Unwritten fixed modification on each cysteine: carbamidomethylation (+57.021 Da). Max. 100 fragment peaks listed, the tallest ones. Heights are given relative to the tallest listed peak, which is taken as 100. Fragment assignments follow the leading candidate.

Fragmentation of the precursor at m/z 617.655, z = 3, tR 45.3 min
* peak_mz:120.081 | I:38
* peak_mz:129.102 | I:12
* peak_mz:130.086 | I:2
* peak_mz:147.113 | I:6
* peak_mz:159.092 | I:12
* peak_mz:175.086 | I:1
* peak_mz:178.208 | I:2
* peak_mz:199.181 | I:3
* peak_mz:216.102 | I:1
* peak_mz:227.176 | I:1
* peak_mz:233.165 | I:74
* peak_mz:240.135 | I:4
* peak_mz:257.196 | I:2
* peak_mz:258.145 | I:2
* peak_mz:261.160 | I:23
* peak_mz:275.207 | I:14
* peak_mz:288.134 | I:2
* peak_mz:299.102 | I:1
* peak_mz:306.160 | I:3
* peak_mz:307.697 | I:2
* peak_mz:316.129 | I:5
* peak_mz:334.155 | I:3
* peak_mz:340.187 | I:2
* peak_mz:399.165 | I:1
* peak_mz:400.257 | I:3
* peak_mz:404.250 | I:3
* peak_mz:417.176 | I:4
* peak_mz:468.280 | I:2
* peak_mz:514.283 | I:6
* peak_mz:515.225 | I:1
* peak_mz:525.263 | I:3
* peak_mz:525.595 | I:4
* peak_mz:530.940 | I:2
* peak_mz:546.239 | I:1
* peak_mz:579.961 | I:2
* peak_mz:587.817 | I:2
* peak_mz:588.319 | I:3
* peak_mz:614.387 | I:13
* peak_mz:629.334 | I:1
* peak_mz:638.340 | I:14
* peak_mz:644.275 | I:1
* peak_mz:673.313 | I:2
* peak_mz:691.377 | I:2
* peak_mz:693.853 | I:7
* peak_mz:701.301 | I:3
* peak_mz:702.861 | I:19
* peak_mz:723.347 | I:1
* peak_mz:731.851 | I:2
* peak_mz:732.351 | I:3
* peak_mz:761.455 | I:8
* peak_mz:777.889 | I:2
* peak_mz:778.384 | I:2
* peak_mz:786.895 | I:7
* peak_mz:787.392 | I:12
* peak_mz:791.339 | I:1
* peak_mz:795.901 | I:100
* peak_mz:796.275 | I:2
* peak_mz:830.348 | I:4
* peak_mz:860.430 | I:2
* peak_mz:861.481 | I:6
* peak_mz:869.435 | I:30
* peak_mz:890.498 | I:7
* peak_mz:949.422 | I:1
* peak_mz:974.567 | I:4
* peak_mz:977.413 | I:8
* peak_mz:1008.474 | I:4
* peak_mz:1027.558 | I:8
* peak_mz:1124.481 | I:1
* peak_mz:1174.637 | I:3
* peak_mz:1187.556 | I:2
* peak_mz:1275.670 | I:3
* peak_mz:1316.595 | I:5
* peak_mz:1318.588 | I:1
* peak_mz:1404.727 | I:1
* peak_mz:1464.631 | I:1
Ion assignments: 147.113 (y(1)), 275.207 (y(2)), 404.250 (y(3)), 614.387 (y(5)), 307.697 (y(5)(2+)), 761.455 (y(6)), 890.498 (y(7)), 1027.558 (y(8)), 514.283 (y(8)(2+)), 587.817 (y(9)(2+)), 1275.670 (y(10)), 638.340 (y(10)(2+)), 1404.727 (y(11)), 702.861 (y(11)(2+)), 795.901 (y(12)(2+)), 530.940 (y(12)(3+)), 869.435 (y(13)(2+)), 579.961 (y(13)(3+)), 261.160 (b(2)), 129.102 (y(1)-H2O), 130.086 (y(1)-NH3), 257.196 (y(2)-H2O), 629.334 (y(10)-H2O(2+)), 693.853 (y(11)-H2O(2+)), 786.895 (y(12)-H2O(2+)), 787.392 (y(12)-NH3(2+)), 860.430 (y(13)-H2O(2+)), 233.165 (a(2)), 240.135 (EK-H2O internal), 258.145 (EK internal), 288.134 (WE-CO internal), 306.160 (FW-CO internal), 316.129 (WE internal), 334.155 (FW internal), 340.187 (PLE internal), 399.165 (WET-H2O internal), 417.176 (WET internal), 468.280 (PLEK internal), 515.225 (ETFH internal), 120.081 (imm(F)), 159.092 (imm(W)), 588.319 (y(9)(2+) 13C)
Rank 1: LFWETFHEFPLEKK
Estimated confidence: 0.99
Modifications: none
Molecular formula: C92H127N19O22
Explained intensity: 85%
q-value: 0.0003
Measured neutral mass: 1849.943 Da

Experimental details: The sample: run type: standard; material: synthetic tryptic peptide pool. Fragment spectra were generated by HCD and measured on Orbitrap Fusion ETD. No biological sample was used; the peptides were synthesised.